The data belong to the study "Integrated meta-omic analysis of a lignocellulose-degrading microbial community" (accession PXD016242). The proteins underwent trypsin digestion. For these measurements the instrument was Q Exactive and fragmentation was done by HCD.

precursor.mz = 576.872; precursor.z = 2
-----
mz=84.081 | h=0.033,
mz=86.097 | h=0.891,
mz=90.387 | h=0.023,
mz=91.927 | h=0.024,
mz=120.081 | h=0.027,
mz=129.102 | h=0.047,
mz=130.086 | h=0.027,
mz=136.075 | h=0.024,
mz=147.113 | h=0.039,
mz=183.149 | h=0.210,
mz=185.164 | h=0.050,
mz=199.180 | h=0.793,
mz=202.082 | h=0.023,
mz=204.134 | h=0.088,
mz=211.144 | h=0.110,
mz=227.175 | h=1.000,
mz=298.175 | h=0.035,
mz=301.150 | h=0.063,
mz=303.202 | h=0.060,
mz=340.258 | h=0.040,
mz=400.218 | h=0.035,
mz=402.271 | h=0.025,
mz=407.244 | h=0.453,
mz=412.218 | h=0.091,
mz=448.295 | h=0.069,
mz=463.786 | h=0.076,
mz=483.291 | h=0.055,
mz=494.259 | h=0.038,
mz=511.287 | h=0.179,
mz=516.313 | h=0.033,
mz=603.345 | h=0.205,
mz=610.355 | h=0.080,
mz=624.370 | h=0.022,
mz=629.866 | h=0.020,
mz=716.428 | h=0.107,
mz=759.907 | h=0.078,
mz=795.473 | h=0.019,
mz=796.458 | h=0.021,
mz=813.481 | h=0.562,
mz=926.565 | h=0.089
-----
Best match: LLLPISNVVGK
Certainty: 99%
Modifications: none
Chemical formula: C54H97N13O14
Theoretical neutral mass: 1151.7278 Da
Matched intensity: 93%
Cleavages seen: 9 of 10
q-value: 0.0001
Precursor neutral mass: 1151.729 Da
Peak identities:
* 84.081 = K-NH3 immonium
* 86.097 = L/I immonium
* 129.102 = y1-H2O
* 130.086 = y1-NH3
* 147.113 = y1
* 183.149 = internal LP-CO
* 199.180 = a2
* 202.082 = internal SN
* 204.134 = y2
* 211.144 = internal LP
* 227.175 = b2
* 298.175 = internal PIS
* 301.150 = internal SNV
* 303.202 = y3
* 340.258 = b3
* 400.218 = internal SNVV
* 402.271 = y4
* 407.244 = y8^2+
* 412.218 = internal PISN
* 463.786 = y9^2+
* 511.287 = internal PISNV
* 516.313 = y5
* 603.345 = y6
* 610.355 = internal PISNVV
* 716.428 = y7
* 795.473 = y8-H2O
* 796.458 = y8-NH3
* 813.481 = y8
* 926.565 = y9